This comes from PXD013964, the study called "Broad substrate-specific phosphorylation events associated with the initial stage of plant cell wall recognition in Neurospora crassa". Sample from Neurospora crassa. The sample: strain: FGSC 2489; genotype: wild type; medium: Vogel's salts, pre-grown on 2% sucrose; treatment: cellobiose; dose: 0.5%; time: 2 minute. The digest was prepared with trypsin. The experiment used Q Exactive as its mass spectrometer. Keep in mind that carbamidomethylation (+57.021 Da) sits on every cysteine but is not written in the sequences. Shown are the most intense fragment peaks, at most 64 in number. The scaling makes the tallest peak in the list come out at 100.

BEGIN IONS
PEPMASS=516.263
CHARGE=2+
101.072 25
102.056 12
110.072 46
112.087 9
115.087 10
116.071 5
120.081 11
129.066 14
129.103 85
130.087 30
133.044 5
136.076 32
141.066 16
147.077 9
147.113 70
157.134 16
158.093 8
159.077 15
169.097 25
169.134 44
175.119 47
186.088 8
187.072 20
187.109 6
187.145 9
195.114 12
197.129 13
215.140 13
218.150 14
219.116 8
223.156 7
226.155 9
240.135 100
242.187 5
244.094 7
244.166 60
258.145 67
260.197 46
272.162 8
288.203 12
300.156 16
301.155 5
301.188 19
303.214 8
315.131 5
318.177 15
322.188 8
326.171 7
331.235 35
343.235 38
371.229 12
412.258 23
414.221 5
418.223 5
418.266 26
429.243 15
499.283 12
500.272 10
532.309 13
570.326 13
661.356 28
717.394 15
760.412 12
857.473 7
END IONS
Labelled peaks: y1 at 147.113 | y2 at 244.166 | y4 at 412.258 | y6 at 570.326 | y7 at 717.394 | b2 at 187.072 | b3 at 315.131 | y1-18 at 129.103 | y1-17 at 130.087 | y2-18 at 226.155 | y8-18^2 at 414.221 | a2 at 159.077 | immonium Q at 101.072 | immonium F at 120.081
Matches: {"ADQFASPAPK": "almost certain"}
PTMs: none; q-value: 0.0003; Protein match: NAD dependent epimerase/dehydratase (NCU00884, Q7SFE7); Taxon: Neurospora crassa; Precursor neutral mass: 1030.511 Da; Order not shown by the fragments: A1-D2, A5-S6, P7-A8